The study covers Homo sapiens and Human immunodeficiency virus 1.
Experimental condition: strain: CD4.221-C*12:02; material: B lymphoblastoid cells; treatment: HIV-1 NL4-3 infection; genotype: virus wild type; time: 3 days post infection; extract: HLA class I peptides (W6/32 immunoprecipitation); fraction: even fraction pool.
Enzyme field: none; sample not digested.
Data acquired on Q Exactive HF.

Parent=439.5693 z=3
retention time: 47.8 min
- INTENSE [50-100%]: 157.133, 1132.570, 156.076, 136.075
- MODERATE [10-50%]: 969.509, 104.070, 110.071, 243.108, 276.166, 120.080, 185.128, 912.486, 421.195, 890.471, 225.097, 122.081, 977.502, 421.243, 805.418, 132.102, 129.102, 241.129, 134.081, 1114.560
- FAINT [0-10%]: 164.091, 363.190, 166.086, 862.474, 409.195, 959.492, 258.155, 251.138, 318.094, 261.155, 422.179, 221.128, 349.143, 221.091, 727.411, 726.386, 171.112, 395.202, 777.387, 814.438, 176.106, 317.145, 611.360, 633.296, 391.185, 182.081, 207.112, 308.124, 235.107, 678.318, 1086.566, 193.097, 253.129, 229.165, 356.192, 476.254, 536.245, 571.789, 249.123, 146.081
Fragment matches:
156.076	y1 +H
243.108	y2 +S
356.192	y3 +I
611.360	y5 +RV
726.386	y6 +D
912.486	y8 +SV
969.509	y9 +G
1132.570	y10 +Y
185.128	b2 +AI
225.097	y2-H2O
476.254	y9-H2O 2+
1114.560	y10-H2O
157.133	a2
193.097	internal YG-CO
221.091	internal YG
308.124	internal YGS
110.071	Imm-H
136.075	Imm-Y
Candidate peptides: {"AIYGSVDRVISH": "99%"}
Mods: none
Elemental formula: C58H93N17O18
Theoretical neutral mass: 1315.6884 Da
Matched intensity: 56%
Bond coverage: 8 of 11
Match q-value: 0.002
Measured neutral mass: 1315.686 Da